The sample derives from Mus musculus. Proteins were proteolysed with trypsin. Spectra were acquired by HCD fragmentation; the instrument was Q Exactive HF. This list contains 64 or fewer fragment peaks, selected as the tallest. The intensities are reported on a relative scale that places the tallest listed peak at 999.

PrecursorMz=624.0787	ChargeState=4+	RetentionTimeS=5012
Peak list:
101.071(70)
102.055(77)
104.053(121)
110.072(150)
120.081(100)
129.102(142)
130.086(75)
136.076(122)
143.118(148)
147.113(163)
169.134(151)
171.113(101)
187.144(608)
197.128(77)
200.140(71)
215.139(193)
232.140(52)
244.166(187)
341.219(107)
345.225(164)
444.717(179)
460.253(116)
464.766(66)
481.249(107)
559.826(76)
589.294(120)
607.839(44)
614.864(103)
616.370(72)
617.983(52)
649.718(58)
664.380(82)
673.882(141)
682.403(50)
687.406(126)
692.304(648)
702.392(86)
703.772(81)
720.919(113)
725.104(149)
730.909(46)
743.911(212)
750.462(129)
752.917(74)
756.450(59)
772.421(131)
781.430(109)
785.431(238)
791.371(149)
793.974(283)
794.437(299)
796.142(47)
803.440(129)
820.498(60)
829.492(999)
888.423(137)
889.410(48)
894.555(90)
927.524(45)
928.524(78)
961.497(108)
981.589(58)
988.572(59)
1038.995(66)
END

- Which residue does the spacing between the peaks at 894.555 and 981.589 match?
  Peak-to-peak difference 87.034; matches serine (S), residue mass 87.032.

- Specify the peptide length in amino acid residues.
  23 residues in total.

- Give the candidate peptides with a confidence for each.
  NILRNALVSHLDGTTPVCEDIGR (0.99)

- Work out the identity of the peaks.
  232.140 y2, 345.225 y3, 460.253 y4, 589.294 y5, 692.304 y6, 791.371 y7, 888.423 y8, 444.717 y8(2+), 341.219 b3, 682.403 b6, 894.555 b8, 981.589 b9, 559.826 b10(2+), 616.370 b11(2+), 673.882 b12(2+), 702.392 b13(2+), 752.917 b14(2+), 803.440 b15(2+), 743.911 b14-H2O(2+), 794.437 b15-H2O(2+), 200.140 a2, 102.055 imm. E, 110.072 imm. H

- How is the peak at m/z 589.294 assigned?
  m/z 589.294 = y5; the last 5 residues (EDIGR), charge 1+.